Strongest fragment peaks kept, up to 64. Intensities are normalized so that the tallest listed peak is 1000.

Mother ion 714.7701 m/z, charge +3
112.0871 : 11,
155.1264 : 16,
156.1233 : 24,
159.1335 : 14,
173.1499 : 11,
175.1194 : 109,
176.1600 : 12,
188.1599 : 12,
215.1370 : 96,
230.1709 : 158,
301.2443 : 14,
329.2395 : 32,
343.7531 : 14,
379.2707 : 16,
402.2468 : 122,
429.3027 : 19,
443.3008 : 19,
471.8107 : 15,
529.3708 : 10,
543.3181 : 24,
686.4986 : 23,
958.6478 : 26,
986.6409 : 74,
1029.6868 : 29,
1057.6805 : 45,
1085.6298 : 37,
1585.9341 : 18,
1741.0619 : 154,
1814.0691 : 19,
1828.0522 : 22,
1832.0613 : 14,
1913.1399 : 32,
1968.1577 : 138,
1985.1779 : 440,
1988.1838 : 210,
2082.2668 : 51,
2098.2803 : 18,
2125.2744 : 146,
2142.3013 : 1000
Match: (tmt)-VK(tmt)AQTAPNK(tmt)DVQR, 99%
Formula: C85[13C]12H167N24[15N]3O26; Calculated monoisotopic mass: 2141.2889 Da; Precursor error: -0.2 ppm; Species: Homo sapiens; Precursor neutral mass: 2141.288 Da; Residues whose order the peaks leave open: P7-D10, V11-Q12
Annotated peaks: parent at 2142.3013, cleaved tag at 230.1709, b10 at 1741.0619, y3 at 402.2468, y1 at 175.1194, b5 at 986.6409, b6 at 1057.6805, y7 at 1085.6298, b1 at 329.2395, a6 at 1029.6868, a5 at 958.6478, y7²⁺ at 543.3181, b2 at 686.4986, y12 at 1814.0691, b4²⁺ at 443.3008, b3²⁺ at 379.2707, a1 at 301.2443, b2²⁺ at 343.7531, Imm-R-NH3 at 112.0871

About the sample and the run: Origin (species): Homo sapiens. Sample conditions: strain: iPSC line with NKX2-1 GFP and SFTPC tdTomato reporters; material: iPSC-derived alveolar epithelial type 2 cells; genotype: doxycycline-inducible KRAS G12D in AAVS1; extract: whole proteome; tmt mix: doxycycline vs vehicle. The enzyme used for digestion was trypsin. The instrument in this experiment was Q Exactive HF-X. These are deconvoluted peaks, so an ion of higher charge, the precursor included, can appear at its 1+ m/z.